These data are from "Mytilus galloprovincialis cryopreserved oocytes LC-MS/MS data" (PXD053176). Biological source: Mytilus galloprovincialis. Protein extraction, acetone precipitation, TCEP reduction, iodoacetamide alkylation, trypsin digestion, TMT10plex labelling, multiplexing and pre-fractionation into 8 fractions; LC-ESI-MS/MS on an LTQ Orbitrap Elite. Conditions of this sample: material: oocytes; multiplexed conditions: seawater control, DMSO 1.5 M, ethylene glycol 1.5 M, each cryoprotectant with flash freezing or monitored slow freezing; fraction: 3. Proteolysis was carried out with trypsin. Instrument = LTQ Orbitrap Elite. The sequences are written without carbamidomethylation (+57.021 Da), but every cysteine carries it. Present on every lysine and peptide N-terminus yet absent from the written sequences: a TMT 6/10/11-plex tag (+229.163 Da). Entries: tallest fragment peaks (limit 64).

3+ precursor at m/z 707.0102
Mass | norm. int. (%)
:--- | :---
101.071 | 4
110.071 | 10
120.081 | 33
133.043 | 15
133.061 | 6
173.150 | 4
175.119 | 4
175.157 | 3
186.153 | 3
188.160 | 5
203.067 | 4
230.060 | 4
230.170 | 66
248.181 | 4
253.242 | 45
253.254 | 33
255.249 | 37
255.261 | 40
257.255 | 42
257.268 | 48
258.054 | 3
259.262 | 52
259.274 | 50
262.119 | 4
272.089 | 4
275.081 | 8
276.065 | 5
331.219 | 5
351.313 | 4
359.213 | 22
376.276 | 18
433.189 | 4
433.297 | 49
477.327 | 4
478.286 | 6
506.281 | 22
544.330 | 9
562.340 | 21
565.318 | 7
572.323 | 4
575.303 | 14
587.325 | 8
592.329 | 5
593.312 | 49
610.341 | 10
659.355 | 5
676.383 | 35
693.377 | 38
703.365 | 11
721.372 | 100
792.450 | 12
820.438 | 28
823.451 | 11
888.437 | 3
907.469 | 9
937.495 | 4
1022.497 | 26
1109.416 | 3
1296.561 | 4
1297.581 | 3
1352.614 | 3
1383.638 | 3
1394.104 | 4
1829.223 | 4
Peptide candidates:
  EFSQVSDCNFNEGK [99%]
PTMs: only the fixed ones
Molecular formula: C85[13C]8H141N21[15N]2O31S
Precursor error: -0.3 ppm
Explained intensity: 58%
Bonds covered: 13 of 13
Protein match: Acetyl-coenzyme A synthetase (MGAL_10B012949, A0A8B6CTX1)
Annotation:
  101.071 Imm-Q
  120.081 Imm-F
  133.043 Imm-C(cam)
  203.067 int. SD
  230.170 intact tag
  262.119 int. NF
  275.081 int. CN
  276.065 int. DC
  331.219 a1
  359.213 b1
  376.276 y1
  433.297 y2
  478.286 a2
  506.281 b2
  544.330 y3-H2O
  562.340 y3
  565.318 a3
  575.303 b3-H2O
  593.312 b3
  659.355 y4-NH3
  676.383 y4
  693.377 a4
  703.365 b4-H2O
  721.372 b4
  792.450 a5
  820.438 b5
  823.451 y5
  907.469 b6
  937.495 y6
  1022.497 b7
  1296.561 b9